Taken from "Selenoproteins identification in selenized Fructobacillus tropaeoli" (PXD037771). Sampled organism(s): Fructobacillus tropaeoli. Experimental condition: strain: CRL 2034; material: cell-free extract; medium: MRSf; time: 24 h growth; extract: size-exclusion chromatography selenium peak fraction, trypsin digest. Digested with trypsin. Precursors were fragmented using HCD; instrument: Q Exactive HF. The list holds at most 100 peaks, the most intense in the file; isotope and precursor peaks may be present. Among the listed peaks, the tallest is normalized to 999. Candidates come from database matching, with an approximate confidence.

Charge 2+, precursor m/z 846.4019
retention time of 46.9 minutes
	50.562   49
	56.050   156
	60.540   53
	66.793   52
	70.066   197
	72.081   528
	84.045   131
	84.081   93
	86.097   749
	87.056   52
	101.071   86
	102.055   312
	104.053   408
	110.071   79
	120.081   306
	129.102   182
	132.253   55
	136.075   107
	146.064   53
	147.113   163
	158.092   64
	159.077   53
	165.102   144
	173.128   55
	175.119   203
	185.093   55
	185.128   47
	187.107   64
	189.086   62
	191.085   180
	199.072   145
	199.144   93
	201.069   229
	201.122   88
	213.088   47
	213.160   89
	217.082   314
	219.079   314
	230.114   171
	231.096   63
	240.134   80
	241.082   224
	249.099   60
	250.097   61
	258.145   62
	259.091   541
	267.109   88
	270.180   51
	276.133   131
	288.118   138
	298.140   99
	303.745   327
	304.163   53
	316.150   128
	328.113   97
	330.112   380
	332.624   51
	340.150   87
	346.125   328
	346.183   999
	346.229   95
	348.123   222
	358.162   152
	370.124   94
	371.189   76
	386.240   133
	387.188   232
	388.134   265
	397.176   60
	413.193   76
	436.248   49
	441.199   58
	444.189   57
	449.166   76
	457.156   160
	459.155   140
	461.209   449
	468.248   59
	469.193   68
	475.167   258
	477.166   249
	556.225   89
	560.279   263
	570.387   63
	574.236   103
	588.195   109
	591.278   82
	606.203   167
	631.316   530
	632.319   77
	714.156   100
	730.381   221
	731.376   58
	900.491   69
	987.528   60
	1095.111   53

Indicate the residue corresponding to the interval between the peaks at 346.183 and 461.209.
Taking the difference yields 115.026, in agreement with aspartate (D), residue mass 115.027.

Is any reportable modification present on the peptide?
None to report.

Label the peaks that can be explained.
ion	m/z
y1	175.119
y3	346.183
y4	461.209
y5	560.279
y6	631.316
y7	730.381
y9	900.491
y10	987.528
b2	219.079
b3	348.123
b4	477.166
b5	606.203
y1-NH3	158.092
y4-NH3	444.189
b2-H2O	201.069
b3-H2O	330.112
b4-H2O	459.155
b5-H2O	588.195
a2	191.085
int. VS	187.107
int. SE-CO	189.086
int. SE-H2O	199.072
int. LV	213.160
int. SE	217.082
int. EE-CO	231.096
int. SGL-H2O	240.134
int. EE-H2O	241.082
int. SGL	258.145
int. EE	259.091
int. GLV	270.180
int. EVS-H2O	298.140
int. EVS	316.150
int. SEE-H2O	328.113
int. EEV-H2O	340.150
int. SEE	346.125
int. EEV	358.162
int. EEE-H2O	370.124
int. EEE	388.134
int. SEEE	475.167
imm(V)	72.081
imm(E-H2O)	84.045
imm(L/I)	86.097
imm(N)	87.056
imm(E)	102.055
imm(M)	104.053
y6 M+1	632.319

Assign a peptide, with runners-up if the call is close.
MSEEEVSGLVAVDGNR (prob. 0.99)